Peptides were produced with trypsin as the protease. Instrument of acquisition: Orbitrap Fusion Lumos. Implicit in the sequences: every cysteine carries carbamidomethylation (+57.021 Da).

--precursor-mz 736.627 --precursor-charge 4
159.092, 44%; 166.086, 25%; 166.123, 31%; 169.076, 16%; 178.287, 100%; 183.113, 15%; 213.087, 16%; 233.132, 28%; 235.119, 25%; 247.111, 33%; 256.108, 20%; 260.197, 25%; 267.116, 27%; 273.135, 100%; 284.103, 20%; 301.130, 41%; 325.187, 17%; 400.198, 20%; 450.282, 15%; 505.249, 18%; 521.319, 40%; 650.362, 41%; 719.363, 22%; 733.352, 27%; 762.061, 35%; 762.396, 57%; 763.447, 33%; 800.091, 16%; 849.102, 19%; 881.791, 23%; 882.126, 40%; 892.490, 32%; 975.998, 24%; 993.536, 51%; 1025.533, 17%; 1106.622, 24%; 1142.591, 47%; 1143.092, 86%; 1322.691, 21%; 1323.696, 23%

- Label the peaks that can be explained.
  W immonium at 159.092, PH internal at 235.119, VM[+15.9949] internal at 247.111, a2 at 273.135, b2-NH3 at 284.103, b2 at 301.130, b3 at 400.198, y3 at 450.282, y4 at 521.319, y5 at 650.362, PHVTHF internal at 719.363, y19+++ at 762.061, y19+++ isotope at 762.396, y6 at 763.447, y22+++ at 881.791, y22+++ isotope at 882.126, y7 at 892.490, y8 at 993.536, y17++ at 1025.533, y9 at 1106.622, y19++ at 1142.591, y19++ isotope at 1143.092, y11 at 1322.691, y11 isotope at 1323.696

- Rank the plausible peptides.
  NWVM[+15.9949]IPHVTHFDKTDITELEAFRK (confidence 99%)